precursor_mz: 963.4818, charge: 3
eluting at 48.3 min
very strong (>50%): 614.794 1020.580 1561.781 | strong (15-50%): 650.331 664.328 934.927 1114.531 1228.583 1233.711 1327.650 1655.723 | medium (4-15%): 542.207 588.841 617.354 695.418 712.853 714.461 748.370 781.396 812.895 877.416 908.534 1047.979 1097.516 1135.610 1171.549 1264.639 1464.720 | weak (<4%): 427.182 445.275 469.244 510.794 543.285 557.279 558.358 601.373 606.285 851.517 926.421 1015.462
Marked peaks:
- 427.182: internal-PAEE
- 445.275: y4
- 510.794: y9^2
- 542.207: internal-PAEED
- 557.279: b8^2
- 558.358: y5
- 606.285: b9-NH3^2
- 614.794: b9^2
- 664.328: b10^2
- 695.418: y6
- 712.853: b11^2
- 748.370: b12^2
- 781.396: y14^2
- 812.895: b13^2
- 877.416: b14^2
- 926.421: b15-NH3^2
- 934.927: b15^2
- 1020.580: y9
- 1047.979: b17^2
- 1097.516: b18^2
- 1135.610: y10
- 1228.583: b9
- 1264.639: y11
- 1327.650: b10
- 1464.720: y13
- 1561.781: y14
Match: RK[+57.0215]PQDHFFDVPAEEDPEVHLGQLK (prob. 0.40) or RKPQDH[+57.0215]FFDVPAEEDPEVHLGQLK (prob. 0.25) or RKPQD[+57.0215]HFFDVPAEEDPEVHLGQLK (prob. 0.10)

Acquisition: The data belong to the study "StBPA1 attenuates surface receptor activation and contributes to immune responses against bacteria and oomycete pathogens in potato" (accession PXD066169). Organism of origin: Solanum tuberosum. Digestion of the proteins employed trypsin. Analysis was carried out on Q Exactive.